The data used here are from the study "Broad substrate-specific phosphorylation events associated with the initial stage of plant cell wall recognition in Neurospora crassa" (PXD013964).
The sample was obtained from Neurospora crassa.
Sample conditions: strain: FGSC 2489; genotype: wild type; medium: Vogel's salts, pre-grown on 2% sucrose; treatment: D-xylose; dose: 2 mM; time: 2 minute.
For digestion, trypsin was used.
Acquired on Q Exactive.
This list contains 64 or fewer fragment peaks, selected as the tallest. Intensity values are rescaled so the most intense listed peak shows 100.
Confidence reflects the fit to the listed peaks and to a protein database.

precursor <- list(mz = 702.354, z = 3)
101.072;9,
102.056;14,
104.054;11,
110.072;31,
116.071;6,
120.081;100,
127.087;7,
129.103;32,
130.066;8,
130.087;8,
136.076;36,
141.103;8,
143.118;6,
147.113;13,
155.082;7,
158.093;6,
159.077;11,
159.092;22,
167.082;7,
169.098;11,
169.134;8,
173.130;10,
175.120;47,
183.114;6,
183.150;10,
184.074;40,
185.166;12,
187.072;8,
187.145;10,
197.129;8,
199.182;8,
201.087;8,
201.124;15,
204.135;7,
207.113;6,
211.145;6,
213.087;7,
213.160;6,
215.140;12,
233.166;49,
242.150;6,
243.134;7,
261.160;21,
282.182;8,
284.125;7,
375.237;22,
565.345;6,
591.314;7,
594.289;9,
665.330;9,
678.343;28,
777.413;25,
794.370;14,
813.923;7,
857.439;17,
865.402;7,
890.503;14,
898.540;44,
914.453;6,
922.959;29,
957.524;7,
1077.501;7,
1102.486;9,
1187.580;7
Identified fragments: y1 +R 175.120, y3 +VT 375.237, y5 +TD 591.314, y6 +S 678.343, y7 +V 777.413, y8 +L 890.503, y15²⁺ 813.923, y16²⁺ +S 857.439, y17²⁺ +M 922.959, b2 +FL 261.160, b10 1102.486, y1-NH3 158.093, y17-NH3²⁺ 914.453, a2 233.166, int VT-CO 173.130, int VT-H2O 183.114, int LV-CO 185.166, int LT-CO 187.145, int LT-H2O 197.129, int VT 201.124, int LV 213.160, int LT 215.140, Imm-M 104.054, Imm-F 120.081
What it could be:
#1 FLMSSGELTNILVSTDVTR with a sodium ion in place of a proton (+21.982 Da); the site is not settled (prob. 0.90)
From protein: Rab GDP dissociation inhibitor (NCU05288, Q7S909)